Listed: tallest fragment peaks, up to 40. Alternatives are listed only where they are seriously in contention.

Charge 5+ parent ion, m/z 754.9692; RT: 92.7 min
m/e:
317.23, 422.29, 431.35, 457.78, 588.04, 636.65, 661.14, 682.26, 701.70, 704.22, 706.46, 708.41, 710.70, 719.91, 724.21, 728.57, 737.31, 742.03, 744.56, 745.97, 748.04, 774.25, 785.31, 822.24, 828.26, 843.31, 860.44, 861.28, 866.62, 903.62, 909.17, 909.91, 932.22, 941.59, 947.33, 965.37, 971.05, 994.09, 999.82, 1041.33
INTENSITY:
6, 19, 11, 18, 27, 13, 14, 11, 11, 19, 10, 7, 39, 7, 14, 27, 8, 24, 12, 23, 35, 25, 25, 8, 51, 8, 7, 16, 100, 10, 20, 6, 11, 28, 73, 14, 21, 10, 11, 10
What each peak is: 317.23: y3 2+ +TRK(+229.16), 748.04: y4 +D, 708.41: y15 3+, 742.03: y16 3+ +T, 785.31: y17 3+ +E, 828.26: y18 3+ +E, 866.62: y19 3+ +D, 909.17: y20 3+ +Q, 947.33: y21 3+ +N, 971.05: y22 3+ +A, 999.82: y23 3+ +S, 661.14: b4, 774.25: b5 +L, 861.28: b6 +S, 932.22: b7 +A, 860.44: y19-H2O 3+, 843.31: b6-H2O
Peptide candidates: {"(+229.16)-QGMDLSANQDEETDQETFQLEIDRDTRK(+229.16)": "high"}
Mods: a TMT 6/10/11-plex tag on the N-terminus and a TMT 6/10/11-plex tag on K28 | Formula: C150[13C]8H254N42[15N]2O60S | Monoisotopic mass: 3769.8107 Da | Mass error: -0.3 ppm | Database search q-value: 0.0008 | Source protein: Fascin (Fscn1, Q61553) | Location: 277-304 | Organism: Mus musculus | Observed mass: 3769.810 Da | Order not shown by the fragments: Q1-D4, D14-R24, T26-K28

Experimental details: Derived from Mus musculus. The digesting enzyme was trypsin. Which fragmentation method? CID. Fragment tolerance: 0.5 m/z.